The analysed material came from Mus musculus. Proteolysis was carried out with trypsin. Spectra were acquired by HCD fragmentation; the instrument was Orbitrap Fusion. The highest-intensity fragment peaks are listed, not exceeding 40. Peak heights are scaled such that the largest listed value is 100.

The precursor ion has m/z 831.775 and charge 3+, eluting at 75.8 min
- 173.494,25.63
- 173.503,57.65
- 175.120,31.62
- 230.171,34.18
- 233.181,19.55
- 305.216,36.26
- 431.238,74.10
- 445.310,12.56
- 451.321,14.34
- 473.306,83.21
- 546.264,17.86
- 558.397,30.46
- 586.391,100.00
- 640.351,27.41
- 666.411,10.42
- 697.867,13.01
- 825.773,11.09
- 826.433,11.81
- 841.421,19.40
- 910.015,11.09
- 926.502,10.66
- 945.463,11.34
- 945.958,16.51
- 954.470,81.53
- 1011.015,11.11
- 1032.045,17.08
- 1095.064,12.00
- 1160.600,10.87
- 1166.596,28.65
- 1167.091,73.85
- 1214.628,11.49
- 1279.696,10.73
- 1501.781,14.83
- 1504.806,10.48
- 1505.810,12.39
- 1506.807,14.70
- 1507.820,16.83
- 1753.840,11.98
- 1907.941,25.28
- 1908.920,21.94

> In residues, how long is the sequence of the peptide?
Peptide length = 18 residues.

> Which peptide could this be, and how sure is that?
[+304.2071]-PALPEGTEDTAK[+304.2071]EDAANR (high, 99%)

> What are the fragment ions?
y1 175.12, intact tag 305.22, y4 431.24, a2 445.31, b2 473.31, y5 546.26, a3 558.40, b3 586.39, y9++ 640.35, y10++ 697.87, p-H2O+++ 825.77, y13++ 841.42, b12++ 910.02, y15-H2O++ 945.46, y15-NH3++ 945.96, y15++ 954.47, y16++ 1011.02, b14++ 1032.05, b9 1214.63, y9 1279.70, y15 1907.94

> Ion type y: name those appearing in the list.
y1, y4, y5, y9, y10, y13, y15 and y16.

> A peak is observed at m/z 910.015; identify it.
m/z: 910.015 | Ion: b12++ | Description: the first 12 residues (PALPEGTEDTAK), charge 2+